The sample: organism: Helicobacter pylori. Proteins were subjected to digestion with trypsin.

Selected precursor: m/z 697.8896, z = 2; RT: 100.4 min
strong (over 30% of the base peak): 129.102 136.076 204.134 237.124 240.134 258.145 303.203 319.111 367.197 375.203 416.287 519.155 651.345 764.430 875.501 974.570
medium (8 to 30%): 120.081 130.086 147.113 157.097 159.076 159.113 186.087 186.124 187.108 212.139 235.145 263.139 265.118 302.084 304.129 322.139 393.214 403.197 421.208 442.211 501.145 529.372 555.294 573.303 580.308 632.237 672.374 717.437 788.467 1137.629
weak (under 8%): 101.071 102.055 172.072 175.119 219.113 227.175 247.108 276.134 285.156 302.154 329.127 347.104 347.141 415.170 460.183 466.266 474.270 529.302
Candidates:
  VGTYVSAGMILVGK - 99%
Modifications: none | Mass error: +0.5 ppm | Observed mass: 1393.765 Da
Interpreted peaks: imm. Y (136.076); y2 (204.134); y9 (875.501); a2 (129.102); b3-H2O (240.134); y4 (416.287); b3 (258.145); y3 (303.203); y10 (974.570); int(TY-CO) (237.124); y1 (147.113); int(GTY-H2O) (304.129); int(YV-CO) (235.145); b2 (157.097); a4 (393.214); int(TY) (265.118); y7 (717.437); b4-H2O (403.197); y1-NH3 (130.086); b4 (421.208); y8 (788.467); int(GTY) (322.139); y2-NH3 (187.108); y2-H2O (186.124); int(GT) (159.076); int(YV) (263.139); y11 (1137.629); y5 (529.372); int(TY-H2O) (247.108); int(GMI) (302.154); int(IL) (227.175); int(SAGM) (347.141)